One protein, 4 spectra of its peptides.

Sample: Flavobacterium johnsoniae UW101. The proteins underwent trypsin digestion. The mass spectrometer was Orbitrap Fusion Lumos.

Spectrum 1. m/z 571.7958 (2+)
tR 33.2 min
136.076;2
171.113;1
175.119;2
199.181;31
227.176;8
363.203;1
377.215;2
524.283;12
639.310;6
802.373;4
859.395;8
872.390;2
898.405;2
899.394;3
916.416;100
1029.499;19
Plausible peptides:
1. ILGGYDFTTR | very high, 99%
Explained peaks:
* 916.416 = y8
* 199.181 = a2
* 1029.499 = y9
* 524.283 = y4
* 859.395 = y7
* 227.176 = b2
* 639.310 = y5
* 802.373 = y6
* 899.394 = y8-NH3
* 175.119 = y1
* 898.405 = y8-H2O
* 136.076 = immonium Y
* 377.215 = y3
* 171.113 = LG internal

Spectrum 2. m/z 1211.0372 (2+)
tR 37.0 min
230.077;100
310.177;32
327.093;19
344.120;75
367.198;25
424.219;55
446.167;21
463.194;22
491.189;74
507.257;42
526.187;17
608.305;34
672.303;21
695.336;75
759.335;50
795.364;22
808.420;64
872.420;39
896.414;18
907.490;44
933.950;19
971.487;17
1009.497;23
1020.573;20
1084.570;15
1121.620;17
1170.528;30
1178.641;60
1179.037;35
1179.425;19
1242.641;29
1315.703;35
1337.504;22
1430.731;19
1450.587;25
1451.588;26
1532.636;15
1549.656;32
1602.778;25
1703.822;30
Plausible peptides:
1. NDNFYTGDDHGTLVLSTM(ox)GGYK | very high, 99%
Explained peaks:
* 230.077 = b2
* 344.120 = b3
* 695.336 = y7-CH4SO
* 491.189 = b4
* 808.420 = y8-CH4SO
* 1178.641 = y12-CH4SO
* 424.219 = y4
* 759.335 = y7
* 907.490 = y9-CH4SO
* 507.257 = y5-CH4SO
* 872.420 = y8
* 1179.037 = precursor-CH4SO++
* 1315.703 = y13-CH4SO
* 608.305 = y6-CH4SO
* 310.177 = y2
* 1549.656 = b14
* 1703.822 = y17-CH4SO
* 1242.641 = y12
* 1451.588 = b13 isotope
* 1450.587 = b13
* 1602.778 = y16-CH4SO
* 367.198 = y3
* 463.194 = a4
* 1337.504 = b12
* 672.303 = y6
* 1020.573 = y10-CH4SO
* 1430.731 = y14-CH4SO
* 1179.425 = b10
* 327.093 = b3-NH3
* 1121.620 = y11-CH4SO
* 971.487 = y9
* 1084.570 = y10
* 1532.636 = b14-NH3

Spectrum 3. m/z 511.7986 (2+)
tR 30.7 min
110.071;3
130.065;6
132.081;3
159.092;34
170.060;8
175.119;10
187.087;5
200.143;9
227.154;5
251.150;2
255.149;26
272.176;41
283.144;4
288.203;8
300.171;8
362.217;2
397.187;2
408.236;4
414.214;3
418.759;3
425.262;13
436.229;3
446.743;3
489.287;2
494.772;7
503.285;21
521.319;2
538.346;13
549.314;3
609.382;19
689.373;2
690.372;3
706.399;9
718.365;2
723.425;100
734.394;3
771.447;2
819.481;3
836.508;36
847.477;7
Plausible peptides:
1. WLNALHIR | very high, 99%
Explained peaks:
* 723.425 = y6
* 272.176 = a2
* 836.508 = y7
* 159.092 = immonium W
* 503.285 = precursor-NH3++
* 609.382 = y5
* 425.262 = y3
* 538.346 = y4
* 175.119 = y1
* 706.399 = y6-NH3
* 300.171 = b2
* 288.203 = y2
* 408.236 = y3-NH3
* 414.214 = b3
* 110.071 = immonium H
* 436.229 = NALH internal
* 819.481 = y7-NH3
* 418.759 = y7++
* 718.365 = b6-NH3
* 362.217 = y6++
* 397.187 = b3-NH3
* 521.319 = y4-NH3
* 251.150 = LH internal

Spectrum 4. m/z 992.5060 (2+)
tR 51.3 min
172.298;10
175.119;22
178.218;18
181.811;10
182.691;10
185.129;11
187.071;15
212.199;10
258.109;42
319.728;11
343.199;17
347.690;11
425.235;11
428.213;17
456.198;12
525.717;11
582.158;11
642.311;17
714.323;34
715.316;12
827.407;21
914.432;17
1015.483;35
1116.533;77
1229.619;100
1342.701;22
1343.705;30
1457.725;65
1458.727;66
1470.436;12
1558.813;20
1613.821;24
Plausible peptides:
1. ADALGVDIITTSLGYFGDR | very high, 99%
Explained peaks:
* 1229.619 = y11
* 1116.533 = y10
* 1458.727 = y13 isotope
* 1457.725 = y13
* 258.109 = b3
* 1015.483 = y9
* 714.323 = y6
* 1343.705 = y12 isotope
* 1613.821 = y15
* 175.119 = y1
* 1342.701 = y12
* 827.407 = y7
* 642.311 = b7
* 914.432 = y8
* 428.213 = b5
* 187.071 = b2
* 185.129 = AL internal

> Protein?
Peptidase S8 and S53, subtilisin, kexin, sedolisin (Fjoh_2389, A5FHB0).

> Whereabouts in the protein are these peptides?
WLNALHIR (87-94), ILGGYDFTTR (198-207), NDNFYTGDDHGTLVLSTMGGYK (208-229), ADALGVDIITTSLGYFGDR (268-286).

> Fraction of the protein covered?
59 of its 533 residues (11%).